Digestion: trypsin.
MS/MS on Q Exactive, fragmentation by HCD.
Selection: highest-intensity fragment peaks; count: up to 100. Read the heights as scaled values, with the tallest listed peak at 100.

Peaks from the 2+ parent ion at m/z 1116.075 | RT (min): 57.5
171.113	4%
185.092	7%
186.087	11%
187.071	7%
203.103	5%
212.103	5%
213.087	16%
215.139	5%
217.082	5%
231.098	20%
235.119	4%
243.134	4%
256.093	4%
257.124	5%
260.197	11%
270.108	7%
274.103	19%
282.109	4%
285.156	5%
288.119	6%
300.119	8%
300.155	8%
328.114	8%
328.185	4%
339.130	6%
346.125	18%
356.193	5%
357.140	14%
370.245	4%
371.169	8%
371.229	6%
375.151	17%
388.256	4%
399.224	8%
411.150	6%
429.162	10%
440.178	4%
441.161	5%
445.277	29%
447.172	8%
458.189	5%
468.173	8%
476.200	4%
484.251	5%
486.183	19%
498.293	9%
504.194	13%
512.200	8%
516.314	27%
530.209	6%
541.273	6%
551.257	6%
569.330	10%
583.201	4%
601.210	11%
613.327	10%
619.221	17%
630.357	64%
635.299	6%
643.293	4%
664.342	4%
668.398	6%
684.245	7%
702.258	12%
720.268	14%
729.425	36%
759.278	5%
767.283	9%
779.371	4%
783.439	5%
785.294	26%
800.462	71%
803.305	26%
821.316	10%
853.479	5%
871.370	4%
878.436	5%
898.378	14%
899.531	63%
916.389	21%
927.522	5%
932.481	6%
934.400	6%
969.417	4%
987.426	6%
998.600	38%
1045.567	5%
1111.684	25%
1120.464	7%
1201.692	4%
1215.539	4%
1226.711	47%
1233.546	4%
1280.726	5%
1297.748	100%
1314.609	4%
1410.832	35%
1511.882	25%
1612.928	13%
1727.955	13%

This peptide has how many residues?
A total of 22 residues.

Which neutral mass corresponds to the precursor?
Neutral mass = 2 × (m/z − 1.00728) = 2230.135 Da.

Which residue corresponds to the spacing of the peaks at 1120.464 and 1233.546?
gap=113.082; residue=leucine or isoleucine (L/I); residue mass=113.084

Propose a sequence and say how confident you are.
#1 SGETEDTTIADLVVAVNAGQIK: 0.99

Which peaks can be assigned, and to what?
171.11 = int(VA); 185.09 = int(TT-18); 186.09 = int(NA); 187.07 = int(GE); 203.10 = int(TT); 213.09 = int(ET-18); 215.14 = int(TI); 217.08 = int(DT); 231.10 = int(ET); 256.09 = b3-18; 257.12 = int(AGQ); 260.20 = y2; 270.11 = int(GET-18); 274.10 = b3; 285.16 = int(AVN); 288.12 = int(GET); 300.16 = int(IAD); 328.11 = int(TED-18); 328.19 = int(DLV); 346.13 = int(TED); 356.19 = int(AVNA); 357.14 = b4-18; 370.25 = y3-18; 371.17 = int(NAGQ); 371.23 = y3-17; 375.15 = b4; 388.26 = y3; 399.22 = int(ADLV); 445.28 = y4; 447.17 = int(TEDT); 476.20 = a5; 486.18 = b5-18; 504.19 = b5; 516.31 = y5; 601.21 = b6-18; 613.33 = y6-17; 619.22 = b6; 630.36 = y6; 702.26 = b7-18; 720.27 = b7; 729.43 = y7; 783.44 = y8-17; 800.46 = y8; 803.31 = b8-18; 821.32 = b8; 899.53 = y9; 916.39 = b9-18; 934.40 = b9; 987.43 = b10-18; 998.60 = y10; 1111.68 = y11; 1120.46 = b11; 1215.54 = b12-18; 1226.71 = y12; 1233.55 = b12; 1280.73 = y13-17; 1297.75 = y13; 1314.61 = b13-18; 1410.83 = y14; 1511.88 = y15; 1612.93 = y16; 1727.96 = y17

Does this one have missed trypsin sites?
No missed cleavages.